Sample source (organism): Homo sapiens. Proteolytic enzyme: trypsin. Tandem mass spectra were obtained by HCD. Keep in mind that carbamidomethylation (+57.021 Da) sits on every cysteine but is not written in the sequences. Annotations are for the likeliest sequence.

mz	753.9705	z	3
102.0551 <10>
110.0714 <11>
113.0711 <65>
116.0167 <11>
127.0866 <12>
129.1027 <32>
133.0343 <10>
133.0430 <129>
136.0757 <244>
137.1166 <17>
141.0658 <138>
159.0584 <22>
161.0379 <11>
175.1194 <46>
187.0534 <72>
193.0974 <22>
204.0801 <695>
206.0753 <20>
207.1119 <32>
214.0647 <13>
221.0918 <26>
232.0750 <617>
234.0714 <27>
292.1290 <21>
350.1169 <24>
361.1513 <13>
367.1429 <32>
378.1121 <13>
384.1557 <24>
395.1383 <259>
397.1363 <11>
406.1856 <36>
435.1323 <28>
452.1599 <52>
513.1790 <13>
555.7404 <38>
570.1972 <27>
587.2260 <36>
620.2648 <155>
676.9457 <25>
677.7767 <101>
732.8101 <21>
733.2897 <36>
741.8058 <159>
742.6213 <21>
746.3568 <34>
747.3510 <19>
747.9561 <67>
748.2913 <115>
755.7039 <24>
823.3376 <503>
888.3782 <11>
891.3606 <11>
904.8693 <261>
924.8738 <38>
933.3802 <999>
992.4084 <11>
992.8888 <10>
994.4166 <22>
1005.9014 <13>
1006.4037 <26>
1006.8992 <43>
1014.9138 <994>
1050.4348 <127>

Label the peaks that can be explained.
| m/z | ion |
|---|---|
| 102.0551 | immonium E |
| 133.0430 | a1+ |
| 136.0757 | immonium Y |
| 175.1194 | y1+ |
| 193.0974 | int. YG-CO |
| 204.0801 | a2+ |
| 214.0647 | b2-H2O+ |
| 221.0918 | int. YG |
| 232.0750 | b2+ |
| 292.1290 | int. YQ |
| 367.1429 | a3+ |
| 384.1557 | int. YGY |
| 395.1383 | b3+ |
| 406.1856 | y3+ |
| 452.1599 | b4+ |
| 555.7404 | y9++ |
| 620.2648 | y10++ |
| 676.9457 | y16+++ |
| 677.7767 | y11++ |
| 733.2897 | y12-NH3++ |
| 741.8058 | y12++ |
| 747.9561 | prec-H2O+++ |
| 748.2913 | prec-NH3+++ |
| 823.3376 | y13++ |
| 891.3606 | y7-NH3+ |
| 904.8693 | y14++ |
| 924.8738 | y15-NH3++ |
| 933.3802 | y15++ |
| 992.4084 | y8-NH3+ |
| 1005.9014 | y16-H2O++ |
| 1006.4037 | y16-NH3++ |
| 1006.8992 | y16-NH3++ M+1 |
| 1014.9138 | y16++ |
| 1050.4348 | y17++ |

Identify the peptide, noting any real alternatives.
1. CAYGYYQDETTGRCEACR | 0.99